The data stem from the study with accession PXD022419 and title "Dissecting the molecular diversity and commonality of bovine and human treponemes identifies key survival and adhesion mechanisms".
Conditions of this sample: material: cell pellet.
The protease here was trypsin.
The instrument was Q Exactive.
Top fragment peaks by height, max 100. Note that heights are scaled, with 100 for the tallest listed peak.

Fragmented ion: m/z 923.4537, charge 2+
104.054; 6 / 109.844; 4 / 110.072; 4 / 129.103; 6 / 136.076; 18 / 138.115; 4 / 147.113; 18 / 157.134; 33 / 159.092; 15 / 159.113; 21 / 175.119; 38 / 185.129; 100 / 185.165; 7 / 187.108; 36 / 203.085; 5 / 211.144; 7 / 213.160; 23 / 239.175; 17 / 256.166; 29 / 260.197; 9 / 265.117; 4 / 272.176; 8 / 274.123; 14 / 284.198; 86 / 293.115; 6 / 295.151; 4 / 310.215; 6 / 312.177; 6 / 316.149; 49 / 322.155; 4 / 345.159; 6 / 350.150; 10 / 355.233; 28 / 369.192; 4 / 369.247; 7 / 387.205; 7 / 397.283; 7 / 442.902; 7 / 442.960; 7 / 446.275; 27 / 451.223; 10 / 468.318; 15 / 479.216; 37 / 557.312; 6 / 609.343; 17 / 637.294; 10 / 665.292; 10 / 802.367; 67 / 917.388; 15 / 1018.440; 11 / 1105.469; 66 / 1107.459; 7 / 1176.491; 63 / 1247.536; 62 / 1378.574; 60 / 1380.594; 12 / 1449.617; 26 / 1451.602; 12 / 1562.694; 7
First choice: ALVLAMAASTDSGMNTHR - 0.99
Theoretical neutral mass: 1844.8873 Da | Error: +3.0 ppm | Explained intensity: 61% | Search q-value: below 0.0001 | Observed mass: 1844.893 Da
Annotated peaks:
y1: 175.12
y2: 312.18
y7: 802.37
y8: 917.39
y9: 1018.44
y10: 1105.47
y11: 1176.49
y12: 1247.54
y13: 1378.57
y14: 1449.62
y15: 1562.69
b2: 185.13
b3: 284.20
b4: 397.28
b5: 468.32
y2-NH3: 295.15
a2: 157.13
internal LV-CO: 185.17
internal AM: 203.09
internal LV: 213.16
internal AMA: 274.12
internal AMAA: 345.16
internal LAMA: 387.21
immonium M: 104.05
immonium H: 110.07